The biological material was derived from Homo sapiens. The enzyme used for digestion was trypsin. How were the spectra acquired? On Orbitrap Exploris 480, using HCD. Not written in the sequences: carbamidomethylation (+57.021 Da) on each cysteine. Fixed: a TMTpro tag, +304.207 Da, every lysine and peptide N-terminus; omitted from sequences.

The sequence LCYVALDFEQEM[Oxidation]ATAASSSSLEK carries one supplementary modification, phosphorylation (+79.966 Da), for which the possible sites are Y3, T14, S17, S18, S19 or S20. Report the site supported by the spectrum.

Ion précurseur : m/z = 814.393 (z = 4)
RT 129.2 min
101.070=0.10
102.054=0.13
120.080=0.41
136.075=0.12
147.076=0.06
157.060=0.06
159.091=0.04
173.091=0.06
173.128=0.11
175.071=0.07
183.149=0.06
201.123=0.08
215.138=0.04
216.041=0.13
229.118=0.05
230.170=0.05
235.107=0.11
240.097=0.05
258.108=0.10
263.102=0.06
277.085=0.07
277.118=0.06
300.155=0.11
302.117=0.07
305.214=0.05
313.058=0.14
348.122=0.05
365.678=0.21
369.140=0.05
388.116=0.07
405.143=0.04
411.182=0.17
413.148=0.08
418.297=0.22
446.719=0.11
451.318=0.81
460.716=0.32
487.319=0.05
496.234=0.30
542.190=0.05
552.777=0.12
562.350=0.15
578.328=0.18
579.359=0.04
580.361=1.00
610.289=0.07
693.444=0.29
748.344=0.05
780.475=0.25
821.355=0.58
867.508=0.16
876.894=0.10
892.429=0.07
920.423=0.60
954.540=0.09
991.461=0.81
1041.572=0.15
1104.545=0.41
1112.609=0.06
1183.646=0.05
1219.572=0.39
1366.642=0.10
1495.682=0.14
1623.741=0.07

Y3 fits b3 at 821.355, b5 at 991.461 and b6 at 1104.545; the alternative, T14, fails to. With the modification on Y3 there is a fit to b3 at 821.355, b5 at 991.461 and b6 at 1104.545; with it on S17 there is not. Y3 fits b3 at 821.355, b5 at 991.461 and b6 at 1104.545; the alternative, S18, fails to. The site of modification is Y3; the peptide is LCY[Phospho]VALDFEQEM[Oxidation]ATAASSSSLEK.

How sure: 0.99
Peak identities: imm(Q) (101.070); imm(E) (102.054); imm(F) (120.080); imm(Y) (136.075); SS-CO internal (147.076); SS-H2O internal (157.060); AT internal (173.091); SL-CO internal (173.128); SS internal (175.071); SL internal (201.123); imm(Y(ph)) (216.041); LD internal (229.118); DF-CO internal (235.107); EQ-H2O internal (240.097); EQ internal (258.108); DF internal (263.102); EM[Oxidation] internal (277.085); FE internal (277.118); ALD internal (300.155); tag ion (305.214); EM[Oxidation]A internal (348.122); QEM[Oxidation] internal (405.143); b1 (418.297); y1 (451.318); y2-H2O (562.350); b2 (578.328); y2 (580.361); y3 (693.444); y4 (780.475); b3 (821.355); y5 (867.508); a4 (892.429); b4 (920.423); y6 (954.540); b5 (991.461); y7 (1041.572); b6 (1104.545); y8 (1112.609); y9 (1183.646); b7 (1219.572); b8 (1366.642); b9 (1495.682); b10 (1623.741)